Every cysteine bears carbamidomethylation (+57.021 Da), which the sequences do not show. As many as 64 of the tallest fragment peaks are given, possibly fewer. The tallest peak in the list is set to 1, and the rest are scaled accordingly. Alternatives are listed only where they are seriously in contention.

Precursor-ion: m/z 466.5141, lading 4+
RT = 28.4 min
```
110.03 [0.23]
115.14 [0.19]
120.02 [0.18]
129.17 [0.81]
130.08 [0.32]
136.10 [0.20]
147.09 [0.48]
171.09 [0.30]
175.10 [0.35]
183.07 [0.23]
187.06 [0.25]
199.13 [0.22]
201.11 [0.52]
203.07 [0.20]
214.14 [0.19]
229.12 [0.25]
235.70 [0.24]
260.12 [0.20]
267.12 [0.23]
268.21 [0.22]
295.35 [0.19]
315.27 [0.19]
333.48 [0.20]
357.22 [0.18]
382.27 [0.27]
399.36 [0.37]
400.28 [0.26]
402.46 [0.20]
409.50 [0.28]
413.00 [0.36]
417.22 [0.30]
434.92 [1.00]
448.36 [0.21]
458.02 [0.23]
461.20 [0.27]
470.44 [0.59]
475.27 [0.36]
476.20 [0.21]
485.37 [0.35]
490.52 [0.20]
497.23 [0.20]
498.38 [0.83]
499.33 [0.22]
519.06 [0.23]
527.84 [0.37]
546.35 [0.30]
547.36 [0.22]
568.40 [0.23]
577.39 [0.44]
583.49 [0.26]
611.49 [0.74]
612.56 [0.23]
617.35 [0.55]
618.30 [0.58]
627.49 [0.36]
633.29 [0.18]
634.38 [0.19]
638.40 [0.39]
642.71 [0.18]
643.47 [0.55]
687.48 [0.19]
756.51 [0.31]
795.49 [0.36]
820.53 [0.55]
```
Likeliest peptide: IREVIVVDDHSDKPIK (0.99)
PTMs: none | Chemical formula: C82H139N23O26 | Theoretical neutral mass: 1862.0262 Da | Cleavages seen: 11 of 15 | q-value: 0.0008 | Species: Toxoplasma gondii | Neutral mass: 1862.027 Da | Order not fixed by the main ion series: I1-E3, D9-H10, S11-D12
Peaks accounted for:
| m/z | ion |
|---|---|
| 110.03 | Imm-H |
| 129.17 | y1-H2O |
| 147.09 | y1 |
| 260.12 | y2 |
| 357.22 | y3 |
| 382.27 | b3-NH3 |
| 399.36 | b3 |
| 470.44 | y8^2+ |
| 485.37 | y4 |
| 498.38 | b4 |
| 499.33 | b4 isotope |
| 527.84 | y9^2+ |
| 577.39 | y10^2+ |
| 583.49 | a5 or y5-NH3 |
| 611.49 | b5 |
| 612.56 | b5 isotope |
| 687.48 | y6 |

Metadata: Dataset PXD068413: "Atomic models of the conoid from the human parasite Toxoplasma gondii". The sample was prepared from Toxoplasma gondii. Enzymatic digestion was performed using trypsin. Recorded on Orbitrap Eclipse. Fragment m/z values are accurate only to about 0.5.